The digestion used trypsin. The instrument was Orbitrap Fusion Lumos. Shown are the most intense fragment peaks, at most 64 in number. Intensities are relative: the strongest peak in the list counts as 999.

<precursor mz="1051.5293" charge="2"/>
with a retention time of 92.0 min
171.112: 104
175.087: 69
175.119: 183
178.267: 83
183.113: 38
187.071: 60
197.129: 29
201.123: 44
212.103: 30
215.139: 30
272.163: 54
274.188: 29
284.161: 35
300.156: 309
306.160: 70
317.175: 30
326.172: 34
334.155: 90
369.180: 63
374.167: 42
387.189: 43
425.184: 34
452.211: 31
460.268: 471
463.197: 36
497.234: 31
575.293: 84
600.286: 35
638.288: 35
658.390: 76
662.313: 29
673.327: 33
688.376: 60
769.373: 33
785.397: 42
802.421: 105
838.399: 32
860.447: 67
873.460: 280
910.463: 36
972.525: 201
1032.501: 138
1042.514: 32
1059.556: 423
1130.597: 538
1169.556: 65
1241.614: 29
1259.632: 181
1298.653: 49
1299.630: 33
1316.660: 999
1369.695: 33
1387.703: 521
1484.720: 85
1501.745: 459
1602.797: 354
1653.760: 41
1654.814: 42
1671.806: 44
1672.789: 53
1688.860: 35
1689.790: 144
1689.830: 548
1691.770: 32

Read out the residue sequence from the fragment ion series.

Taking the precursor at m/z 1051.5293 with its charge of 2+, we get a neutral mass of 2101.044 Da.

From a start of water plus a proton (19.018), the y ions read from the C-terminal end:
y1 175.119: +156.101 = R
y2 274.188: +99.069 = V
y3 460.268: +186.080 = W
y4 575.293: +115.025 = D
y5 688.376: +113.083 = L/I
y6 802.421: +114.045 = N
y7 873.460: +71.039 = A
y8 972.525: +99.065 = V
y9 1059.556: +87.031 = S
y10 1130.597: +71.041 = A
y11 1259.632: +129.035 = E
y12 1316.660: +57.028 = G
y13 1387.703: +71.043 = A
y14 1501.745: +114.042 = N
y15 1602.797: +101.052 = T
y16 1689.830: +87.033 = S
Taking the last y ion from MH+ leaves 412.22 = a gap, left open

b series | from N-terminus | start H+ (1.007):
b2 171.112: +170.105 = possibly A + V, or G + L/I (order not shown)
b3 300.156: +129.044 = E

From b 300.156, y 1689.830 and the neutral mass: 113.07 = L/I

What the steps support is <gap 170.105>ELSTNAGEASVANLDWVR; they leave the rest open. Read L as L or I.

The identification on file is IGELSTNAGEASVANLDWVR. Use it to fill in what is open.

The gap of 170.105 is IG, calculated 170.106.
Whole peptide: calculated 2101.044 Da, measured 2101.044.

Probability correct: 0.99
Peak labels: 171.112 = b_2; 175.119 = y_1; 183.113 = LS-H2O internal; 187.071 = GE internal; 201.123 = LS internal; 272.163 = a_3; 274.188 = y_2; 300.156 = b_3; 374.167 = STNA internal; 387.189 = GELS internal; 460.268 = y_3; 575.293 = y_4; 688.376 = y_5; 769.373 = b_8-NH3; 785.397 = y_6-NH3; 802.421 = y_6; 873.460 = y_7; 972.525 = y_8; 1042.514 = p-H2O²⁺; 1059.556 = y_9; 1130.597 = y_10; 1241.614 = y_11-H2O; 1259.632 = y_11; 1298.653 = y_12-H2O; 1299.630 = y_12-NH3; 1316.660 = y_12; 1369.695 = y_13-H2O; 1387.703 = y_13; 1484.720 = y_14-NH3; 1501.745 = y_14; 1602.797 = y_15; 1671.806 = y_16-H2O; 1672.789 = y_16-NH3; 1689.830 = y_16